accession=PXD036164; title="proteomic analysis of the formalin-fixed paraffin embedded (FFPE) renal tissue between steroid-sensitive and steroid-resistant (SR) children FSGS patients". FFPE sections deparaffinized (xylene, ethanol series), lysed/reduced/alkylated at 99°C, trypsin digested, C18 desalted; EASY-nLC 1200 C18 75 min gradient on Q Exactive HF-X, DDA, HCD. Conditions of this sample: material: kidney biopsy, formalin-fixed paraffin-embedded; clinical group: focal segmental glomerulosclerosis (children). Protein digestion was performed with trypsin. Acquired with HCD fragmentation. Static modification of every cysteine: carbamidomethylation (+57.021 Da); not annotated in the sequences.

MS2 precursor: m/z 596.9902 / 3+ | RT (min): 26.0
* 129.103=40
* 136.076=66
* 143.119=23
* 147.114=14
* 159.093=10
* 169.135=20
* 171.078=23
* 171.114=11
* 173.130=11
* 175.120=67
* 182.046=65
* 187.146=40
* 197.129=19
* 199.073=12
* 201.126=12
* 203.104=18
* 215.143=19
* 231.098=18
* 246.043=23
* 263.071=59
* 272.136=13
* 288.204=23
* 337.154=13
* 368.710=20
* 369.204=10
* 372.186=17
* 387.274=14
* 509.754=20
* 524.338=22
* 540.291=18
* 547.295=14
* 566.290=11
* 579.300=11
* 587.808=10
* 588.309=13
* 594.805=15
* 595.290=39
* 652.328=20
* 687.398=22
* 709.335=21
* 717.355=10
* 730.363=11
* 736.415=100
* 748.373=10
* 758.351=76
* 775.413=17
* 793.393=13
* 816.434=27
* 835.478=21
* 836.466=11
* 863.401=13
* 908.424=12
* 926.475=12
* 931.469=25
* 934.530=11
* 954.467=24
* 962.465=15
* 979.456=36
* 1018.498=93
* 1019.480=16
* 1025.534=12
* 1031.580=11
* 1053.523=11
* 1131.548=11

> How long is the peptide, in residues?
Its length is 15 residues.

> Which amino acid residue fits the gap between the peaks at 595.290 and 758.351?
The gap comes to 163.061. The residue that fits is tyrosine (Y), residue mass 163.063.

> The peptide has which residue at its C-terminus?
Residue: arginine (R).

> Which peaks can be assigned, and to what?
y6 at 736.415 | b6 at 758.351 | y1 at 175.120 | imm Y at 136.076 | b5 at 595.290 | b8 at 954.467 | y7 at 835.478 | y6++ at 368.710 | y4 at 540.291 | b2 at 272.136 | a8 at 926.475 | y8 at 934.530 | b9 at 1053.523

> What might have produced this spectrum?
RDPPQ[+0.9840]YPVVPVHLDR
Posterior probability: 95%

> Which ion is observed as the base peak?
m/z 736.415 is y6: the last 6 residues (PVHLDR), charge 1+.